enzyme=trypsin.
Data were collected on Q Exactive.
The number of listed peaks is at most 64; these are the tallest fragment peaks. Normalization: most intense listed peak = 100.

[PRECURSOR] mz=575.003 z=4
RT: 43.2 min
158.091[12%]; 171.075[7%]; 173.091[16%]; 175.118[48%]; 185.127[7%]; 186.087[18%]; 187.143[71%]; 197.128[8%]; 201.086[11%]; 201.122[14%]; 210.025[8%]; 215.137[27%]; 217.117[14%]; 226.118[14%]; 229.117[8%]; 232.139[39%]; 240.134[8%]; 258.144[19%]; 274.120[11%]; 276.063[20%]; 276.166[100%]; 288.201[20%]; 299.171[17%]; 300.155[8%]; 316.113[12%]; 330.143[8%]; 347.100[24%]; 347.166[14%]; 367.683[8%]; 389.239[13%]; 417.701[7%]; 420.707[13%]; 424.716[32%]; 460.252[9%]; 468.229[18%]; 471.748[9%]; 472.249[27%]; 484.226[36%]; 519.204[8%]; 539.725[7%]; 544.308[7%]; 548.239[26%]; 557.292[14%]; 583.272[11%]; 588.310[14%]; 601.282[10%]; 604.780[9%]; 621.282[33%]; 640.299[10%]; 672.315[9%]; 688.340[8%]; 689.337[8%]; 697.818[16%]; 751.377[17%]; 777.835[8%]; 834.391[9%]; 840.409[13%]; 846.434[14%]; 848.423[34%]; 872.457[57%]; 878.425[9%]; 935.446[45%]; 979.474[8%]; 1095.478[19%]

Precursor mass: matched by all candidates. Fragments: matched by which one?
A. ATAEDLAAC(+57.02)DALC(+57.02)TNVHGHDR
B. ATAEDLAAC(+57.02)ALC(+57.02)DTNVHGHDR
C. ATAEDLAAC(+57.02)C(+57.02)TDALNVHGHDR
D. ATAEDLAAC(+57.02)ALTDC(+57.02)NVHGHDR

A; ATAEDLAAC(+57.02)DALC(+57.02)TNVHGHDR.

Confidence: 98%
Fragment ions: 175.118 y(1), 935.446 y(8), 484.226 y(4), 621.282 y(5), 548.239 y(9)++, 347.100 AC(+57.02)D internal, 1095.478 y(9), 468.229 y(8)++, 173.091 b(2), 697.818 y(12)++, 226.118 b(3)-H2O, 316.113 AED internal, 158.091 y(1)-NH3, 583.272 b(6)-H2O, 640.299 y(11)++, 601.282 b(6), 834.391 y(7), 604.780 y(10)++, 672.315 b(7), 777.835 y(13)++, 300.155 DLA internal, 539.725 y(9)-NH3++, 417.701 y(7)++